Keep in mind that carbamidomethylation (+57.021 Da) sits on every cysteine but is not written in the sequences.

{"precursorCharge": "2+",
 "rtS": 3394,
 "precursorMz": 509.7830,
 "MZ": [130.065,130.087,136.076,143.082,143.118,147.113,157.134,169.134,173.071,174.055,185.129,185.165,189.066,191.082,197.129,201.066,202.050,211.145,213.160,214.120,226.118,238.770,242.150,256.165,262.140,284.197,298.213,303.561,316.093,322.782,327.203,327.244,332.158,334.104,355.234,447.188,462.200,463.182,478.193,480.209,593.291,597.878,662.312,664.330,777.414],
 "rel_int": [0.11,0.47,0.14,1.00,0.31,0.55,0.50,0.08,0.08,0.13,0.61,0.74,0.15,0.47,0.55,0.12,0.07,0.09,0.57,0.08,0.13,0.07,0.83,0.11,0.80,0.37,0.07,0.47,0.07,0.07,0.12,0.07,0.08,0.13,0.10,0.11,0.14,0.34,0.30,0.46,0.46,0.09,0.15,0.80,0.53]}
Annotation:
- y1, 147.113
- y2, 262.140
- y3, 480.209
- y4, 593.291
- y5, 664.330
- y6, 777.414
- b2, 143.082
- b3, 242.150
- b4, 355.234
- y1-NH3, 130.087
- y3-H2O, 462.200
- y3-NH3, 463.182
- int. LA-CO, 157.134
- int. LA, 185.129
- int. VL-CO, 185.165
- int. VL, 213.160
- int. AVL, 284.197
- int. LAL, 298.213
- int. LW[Dioxidation], 332.158
- int. W[Dioxidation]D, 334.104
- int. LW[Dioxidation]D, 447.188
Leading candidate: AAVLALW[Dioxidation]DK
ID confidence: fairly confident
Monoisotopic mass: 1017.5495 Da | Precursor error: +1.9 ppm | Backbone bonds with an ion: 7 of 8 | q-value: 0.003 | Organism: Equus caballus

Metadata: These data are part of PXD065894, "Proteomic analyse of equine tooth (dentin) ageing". Taxonomy: Equus caballus. Recorded for this sample: material: dentin. Digestion of the proteins employed trypsin. Spectra from Q Exactive HF.